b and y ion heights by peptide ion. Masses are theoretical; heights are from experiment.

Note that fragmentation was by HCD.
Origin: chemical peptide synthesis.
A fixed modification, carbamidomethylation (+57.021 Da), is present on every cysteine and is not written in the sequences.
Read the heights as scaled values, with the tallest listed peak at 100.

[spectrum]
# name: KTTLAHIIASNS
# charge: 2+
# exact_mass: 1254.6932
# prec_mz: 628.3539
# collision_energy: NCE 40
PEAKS
{652.378, 100.0} "b6"; {326.692, 74.0} "b6++"; {765.462, 38.0} "b7"; {383.235, 28.0} "b7++"; {515.319, 27.0} "b5"; {220.093, 26.0} "y2"; {439.777, 10.0} "b8++"; {878.546, 9.0} "b8"; {106.050, 8.0} "y1"; {307.125, 7.0} "y3";
{949.583, 6.0} "b9"; {230.150, 4.0} "b2"; {475.295, 4.0} "b9++"; {378.162, 3.0} "y4"; {444.282, 3.0} "b4"; {331.198, 2.0} "b3"; {741.389, 2.0} "y7"; {518.811, 1.0} "b10++"

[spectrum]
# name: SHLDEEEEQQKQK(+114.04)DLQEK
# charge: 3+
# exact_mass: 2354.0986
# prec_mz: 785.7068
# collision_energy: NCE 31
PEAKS
{225.098, 100.0} "b2"; {1066.011, 75.0} "y16++"; {1009.469, 51.0} "y15++"; {338.182, 28.0} "b3"; {517.298, 17.0} "y4"; {919.911, 11.0} "b14++"; {951.956, 11.0} "y14++"; {276.155, 10.0} "y2"; {453.209, 10.0} "b4"; {632.325, 10.0} "y5";
{874.463, 10.0} "y6"; {1002.521, 10.0} "y7"; {969.380, 9.0} "b8"; {147.113, 8.0} "y1"; {887.434, 8.0} "y13++"; {1130.616, 8.0} "y8"; {840.337, 7.0} "b7"; {758.392, 6.0} "y11++"; {1097.438, 6.0} "b9"; {711.294, 5.0} "b6";
{1040.483, 5.0} "b16++"; {404.214, 4.0} "y3"; {485.193, 4.0} "b8++"; {565.812, 4.0} "y8++"; {582.252, 4.0} "b5"; {822.913, 4.0} "y12++"; {976.453, 4.0} "b15++"; {1258.675, 4.0} "y9"; {862.398, 3.0} "b13++"

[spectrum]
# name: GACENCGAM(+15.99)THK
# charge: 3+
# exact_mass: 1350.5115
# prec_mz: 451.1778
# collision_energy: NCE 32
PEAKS
{660.313, 100.0} "y6"; {129.066, 82.0} "b2"; {284.172, 54.0} "y2"; {612.234, 41.0} "y10++"; {385.219, 39.0} "y3"; {820.344, 36.0} "y7"; {289.096, 33.0} "b3"; {410.676, 32.0} "y7++"; {467.697, 31.0} "y8++"; {934.387, 31.0} "y8";
{147.113, 28.0} "y1"; {532.255, 25.0} "y4"; {603.292, 17.0} "y5"

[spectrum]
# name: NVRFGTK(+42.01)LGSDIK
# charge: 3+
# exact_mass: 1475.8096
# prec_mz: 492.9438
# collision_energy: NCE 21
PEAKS
{632.361, 100.0} "y6"; {519.277, 63.0} "y5"; {423.235, 33.0} "b7++"; {845.463, 18.0} "b7"; {260.197, 15.0} "y2"; {479.777, 15.0} "b8++"; {675.357, 10.0} "b6"; {401.737, 9.0} "y7++"; {316.684, 8.0} "y6++"; {214.119, 7.0} "b2";
{681.891, 7.0} "y12++"; {462.256, 5.0} "y4"; {802.467, 5.0} "y7"; {370.220, 4.0} "b3"; {452.261, 4.0} "y8++"; {574.310, 4.0} "b5"; {609.317, 4.0} "b11++"; {147.113, 3.0} "y1"; {508.288, 3.0} "b9++"; {554.306, 3.0} "y10++";
{338.182, 2.0} "b6++"

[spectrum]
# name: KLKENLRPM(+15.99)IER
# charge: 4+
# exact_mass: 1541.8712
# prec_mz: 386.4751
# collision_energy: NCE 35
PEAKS
{587.306, 100.0} "y9++"; {175.119, 77.3} "y1"; {304.162, 41.5} "y2"; {522.785, 41.5} "y8++"; {434.571, 35.8} "y10+++"; {651.353, 35.8} "y10++"; {417.246, 30.2} "y3"; {465.763, 26.4} "y7++"; {242.186, 18.9} "b2"; {331.171, 18.9} "y5++";
{409.221, 17.0} "y6++"; {472.266, 17.0} "y11+++"; {620.366, 15.1} "b10++"; {661.334, 15.1} "y5"; {413.913, 3.8} "b10+++"; {564.281, 3.8} "y4"